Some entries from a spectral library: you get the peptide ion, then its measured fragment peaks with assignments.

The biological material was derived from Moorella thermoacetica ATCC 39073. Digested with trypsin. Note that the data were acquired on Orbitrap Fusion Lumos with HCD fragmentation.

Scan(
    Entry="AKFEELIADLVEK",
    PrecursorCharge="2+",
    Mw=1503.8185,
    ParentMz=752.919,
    x=np.array([110.0717, 120.0811, 129.1025, 129.1137, 130.0863, 136.0760, 143.1182, 147.1130, 155.0814, 155.1181, 156.0768, 157.1337, 159.0921, 169.0975, 169.1338, 171.1132, 175.1189, 178.2381, 178.2580, 183.1130, 183.1494, 185.1650, 197.1286, 199.1805, 200.1397, 201.1235, 203.1215, 211.1448, 213.1604, 215.1396, 216.0983, 227.1752, 228.1345, 229.1186, 231.1161, 235.1193, 240.1354, 242.1504, 243.1348, 249.1238, 253.1297, 258.1429, 273.1203, 276.1552, 277.1192, 299.1746, 300.1564, 303.1788, 304.1650, 311.1722, 327.2053, 329.1958, 330.1808, 347.2074, 366.2153, 375.2226, 399.2250, 406.1628, 413.2408, 427.2776, 433.2084, 446.2734, 476.2531, 488.3098, 519.2451, 526.3400, 542.2875, 545.3423, 581.8295, 603.3356, 605.2946, 632.3323, 671.3257, 674.3747, 675.3674, 690.3880, 717.3981, 718.3755, 784.4101, 787.4559, 818.3969, 831.4640, 876.4205, 877.4405, 900.5385, 917.4620, 931.4747, 989.5068, 990.5204, 1011.5743, 1017.5235, 1029.5839, 1030.5730, 1094.5273, 1123.4896, 1130.6211, 1140.6058, 1158.6277, 1229.6833, 1305.6917]),
    rel_int=np.array([14, 18, 100, 3, 10, 19, 7, 13, 4, 4, 17, 4, 4, 5, 5, 3, 16, 13, 9, 7, 6, 10, 4, 21, 37, 5, 6, 4, 7, 6, 7, 12, 4, 4, 4, 15, 6, 4, 5, 7, 37, 14, 7, 17, 11, 4, 7, 4, 10, 5, 5, 10, 4, 18, 7, 10, 7, 10, 6, 4, 7, 4, 6, 17, 9, 5, 4, 4, 4, 15, 8, 7, 5, 25, 4, 4, 13, 8, 4, 28, 10, 6, 10, 13, 28, 5, 5, 5, 8, 3, 14, 30, 7, 4, 5, 9, 4, 32, 6, 58]),
    annotation=["", "imm(F)", "y(1)-H2O", "", "y(1)-NH3", "", "", "y(1)", "", "", "", "", "", "", "", "", "", "", "", "b(2)-NH3", "", "int. LV-CO", "", "int. LI-CO", "b(2)", "int. DL-CO", "", "", "int. LV", "int. EL-CO", "", "int. LI", "", "int. DL", "", "", "", "", "int. EL", "int. FE-CO", "", "y(2)-H2O", "", "y(2)", "int. FE", "", "int. IAD", "", "", "", "", "b(3)-H2O", "b(3)-NH3", "b(3)", "", "y(3)", "int. ADLV", "int. FEE", "int. LIAD", "", "", "", "b(4)", "y(4)", "int. FEEL", "", "", "", "", "y(5)", "b(5)", "", "", "y(6)", "", "a(6)", "y(12)++", "b(6)", "", "y(7)", "", "b(7)", "", "", "y(8)", "", "", "", "", "y(9)-H2O", "b(9)", "y(9)", "", "", "", "b(10)", "y(10)-H2O", "y(10)", "b(11)", "y(11)"]
)
Assignment confidence: high, 99%

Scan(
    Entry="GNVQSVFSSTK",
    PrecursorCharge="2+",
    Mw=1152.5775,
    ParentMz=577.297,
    x=np.array([110.0716, 120.0809, 127.0504, 129.1026, 130.0863, 144.0773, 147.1130, 155.0454, 158.0928, 159.1131, 169.0974, 172.0718, 173.1290, 175.1188, 178.2395, 178.2584, 181.0951, 185.1645, 186.1240, 187.1077, 199.1076, 211.1081, 213.1599, 214.1196, 216.0982, 218.1500, 226.1188, 227.1022, 228.1334, 229.1301, 230.1508, 233.1651, 235.1195, 243.1454, 244.1640, 248.1606, 254.1143, 271.1401, 280.1287, 282.1451, 288.1682, 297.1552, 304.1287, 315.1664, 334.1237, 334.1776, 335.1918, 342.2145, 346.1504, 355.0695, 359.2401, 360.2297, 365.2178, 382.1720, 386.2032, 403.1981, 404.2136, 405.1765, 411.6996, 422.2248, 431.1958, 431.2678, 433.2276, 445.2085, 464.2885, 488.2798, 490.2332, 500.2550, 508.2657, 531.2603, 532.2396, 551.2739, 555.1970, 558.7785, 567.7903, 569.2941, 591.2757, 598.2985, 657.2907, 658.3892, 668.3626, 669.3578, 685.3290, 719.3566, 737.3766, 755.3937, 776.3455, 789.4288, 791.4269, 822.3992, 848.4189, 865.4413, 866.4265, 883.4525, 893.4324, 900.4682, 918.4716, 982.5215, 1015.2825, 1015.5238]),
    rel_int=np.array([49, 10, 16, 9, 5, 2, 13, 18, 3, 2, 4, 76, 2, 15, 6, 2, 3, 6, 4, 3, 13, 4, 8, 2, 3, 9, 29, 16, 11, 4, 2, 3, 26, 6, 6, 12, 10, 23, 3, 3, 3, 4, 3, 3, 3, 3, 16, 2, 22, 3, 6, 9, 22, 4, 3, 3, 2, 3, 4, 34, 3, 3, 8, 3, 2, 5, 3, 2, 6, 3, 3, 5, 2, 2, 56, 45, 2, 8, 3, 15, 20, 4, 9, 2, 6, 100, 5, 45, 3, 3, 4, 10, 36, 43, 9, 3, 28, 14, 2, 49]),
    annotation=["", "imm(F)", "", "y(1)-H2O", "y(1)-NH3", "a(2)", "y(1)", "b(2)-NH3", "", "int. SV-CO", "int. SV-H2O", "b(2)", "", "", "", "", "", "", "int. NV-CO", "int. SV", "", "", "", "int. NV", "int. QS", "", "", "", "int. VQ", "", "y(2)-H2O", "", "", "a(3)", "", "y(2)", "b(3)-NH3", "b(3)", "", "", "", "int. VQS-H2O", "", "int. VQS", "", "int. SVF", "y(3)", "", "", "", "", "", "", "b(4)-NH3", "", "", "y(4)-H2O", "", "", "y(4)", "", "", "y(8)-H2O++", "", "", "", "", "", "", "", "", "", "", "", "", "y(5)", "", "", "", "", "y(6)", "", "", "", "y(7)-H2O", "y(7)", "", "", "", "", "", "y(8)-H2O", "y(8)-NH3", "y(8)", "", "", "", "y(9)", "", ""]
)
Assignment confidence: high, 99%

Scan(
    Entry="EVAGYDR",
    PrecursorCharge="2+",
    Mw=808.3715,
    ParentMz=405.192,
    x=np.array([110.0715, 120.0811, 129.0659, 129.1026, 130.0866, 136.0760, 138.0919, 143.0817, 143.1176, 147.1130, 155.1178, 156.1023, 157.1335, 158.0926, 166.0868, 169.0976, 175.1192, 178.2546, 183.1130, 186.1241, 193.0976, 201.1236, 203.1215, 204.1345, 211.1079, 212.1037, 214.1188, 223.1548, 229.1180, 234.1446, 235.0712, 247.1086, 251.1500, 254.1514, 259.1305, 263.1746, 273.1202, 279.0985, 282.1452, 286.1415, 289.1329, 290.1458, 306.1588, 319.1617, 322.1887, 323.1710, 332.1238, 333.6740, 335.1753, 336.1206, 339.1657, 341.6233, 360.1690, 364.1805, 375.1701, 377.1971, 387.1860, 388.1491, 388.6451, 396.1730, 396.6632, 397.1559, 403.1605, 407.1550, 436.1829, 449.2039, 453.2106, 460.2343, 475.1963, 477.1985, 482.2240, 490.2304, 492.2215, 493.2041, 494.2328, 500.2317, 510.2311, 515.2592, 516.2226, 517.2556, 525.3397, 551.2529, 563.2584, 564.2398, 569.2568, 579.2506, 581.2658, 605.2568, 614.2703, 615.2590, 632.2828, 646.2951, 652.2265, 667.4160, 668.3162, 678.2693, 680.3335, 682.2381, 696.2811, 737.3306]),
    rel_int=np.array([5, 2, 4, 12, 6, 17, 2, 5, 2, 8, 4, 4, 3, 5, 2, 2, 39, 2, 54, 3, 4, 51, 2, 12, 6, 2, 2, 3, 11, 2, 3, 2, 2, 2, 3, 2, 7, 2, 6, 2, 2, 12, 4, 7, 2, 2, 5, 2, 3, 2, 2, 2, 2, 3, 2, 10, 2, 3, 2, 2, 5, 12, 7, 2, 3, 2, 17, 3, 2, 3, 2, 3, 2, 5, 2, 2, 65, 3, 5, 43, 8, 2, 4, 5, 5, 2, 100, 3, 7, 2, 49, 2, 2, 2, 3, 4, 3, 2, 25, 6]),
    annotation=["", "", "int. AG", "", "", "imm(Y)", "", "", "", "", "", "", "", "y(1)-NH3", "", "", "y(1)", "", "", "", "", "a(2)", "", "", "b(2)-H2O", "", "", "", "b(2)", "", "", "y(4)-NH3++", "", "", "", "", "y(2)-NH3", "int. YD", "b(3)-H2O", "", "", "y(2)", "", "", "", "", "", "", "", "int. GYD", "b(4)-H2O", "", "", "", "", "", "", "", "", "", "", "", "", "int. AGYD", "y(3)-NH3", "", "y(3)", "", "", "", "", "", "y(4)-H2O", "y(4)-NH3", "", "", "y(4)", "", "", "", "", "", "y(5)-H2O", "y(5)-NH3", "", "", "y(5)", "", "", "", "", "", "", "", "", "", "y(6)", "", "", ""]
)
Assignment confidence: high, 99%